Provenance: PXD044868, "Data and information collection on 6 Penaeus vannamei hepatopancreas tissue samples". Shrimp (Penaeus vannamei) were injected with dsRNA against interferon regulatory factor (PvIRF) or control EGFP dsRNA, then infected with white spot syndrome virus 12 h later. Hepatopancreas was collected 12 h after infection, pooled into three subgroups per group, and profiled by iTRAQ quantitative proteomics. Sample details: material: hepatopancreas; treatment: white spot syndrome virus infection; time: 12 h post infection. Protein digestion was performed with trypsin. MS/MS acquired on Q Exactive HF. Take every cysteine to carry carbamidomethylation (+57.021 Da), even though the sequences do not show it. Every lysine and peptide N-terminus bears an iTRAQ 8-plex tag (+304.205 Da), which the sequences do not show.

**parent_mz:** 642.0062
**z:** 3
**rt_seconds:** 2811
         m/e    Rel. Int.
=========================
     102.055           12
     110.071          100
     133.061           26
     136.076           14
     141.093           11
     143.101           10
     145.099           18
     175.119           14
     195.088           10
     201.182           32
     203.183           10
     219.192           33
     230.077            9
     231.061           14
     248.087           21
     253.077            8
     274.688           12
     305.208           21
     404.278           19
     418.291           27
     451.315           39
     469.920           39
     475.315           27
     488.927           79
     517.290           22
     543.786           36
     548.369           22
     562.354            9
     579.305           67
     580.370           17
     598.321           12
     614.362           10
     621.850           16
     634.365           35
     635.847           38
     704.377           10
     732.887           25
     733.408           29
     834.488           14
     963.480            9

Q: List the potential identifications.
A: ISEVTHDAIHGLVDN
Match probability: 0.99

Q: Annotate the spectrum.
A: 133.061 -> y1; 248.087 -> y2; 418.291 -> b1; 634.365 -> b3; 834.488 -> b5; 543.786 -> b7++; 579.305 -> b8++; 635.847 -> b9++; 704.377 -> b10++; 732.887 -> b11++; 230.077 -> y2-H2O; 231.061 -> y2-NH3; 195.088 -> internal-HG; 102.055 -> imm E; 110.071 -> imm H; 305.208 -> cleaved tag

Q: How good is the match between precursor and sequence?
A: m/z (calc) = 642.0074; error = -1.9 ppm.